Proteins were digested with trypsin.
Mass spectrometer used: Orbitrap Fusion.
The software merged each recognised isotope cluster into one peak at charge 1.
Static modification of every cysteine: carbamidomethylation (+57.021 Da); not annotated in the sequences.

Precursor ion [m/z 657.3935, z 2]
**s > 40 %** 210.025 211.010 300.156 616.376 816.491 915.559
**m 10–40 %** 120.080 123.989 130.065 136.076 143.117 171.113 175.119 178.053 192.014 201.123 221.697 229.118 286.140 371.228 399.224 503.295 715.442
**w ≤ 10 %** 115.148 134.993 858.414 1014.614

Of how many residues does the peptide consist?
The peptide has 13 residues.

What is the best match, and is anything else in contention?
{"LDAVVTVIGTVAR": "99%"}

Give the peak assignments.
[(175.119, "y1"), (503.295, "y5"), (616.376, "y6"), (715.442, "y7"), (816.491, "y8"), (915.559, "y9"), (1014.614, "y10"), (229.118, "b2"), (300.156, "b3"), (399.224, "b4"), (201.123, "a2"), (371.228, "a4"), (143.117, "AV-CO internal"), (171.113, "AV internal"), (286.140, "DAV internal")]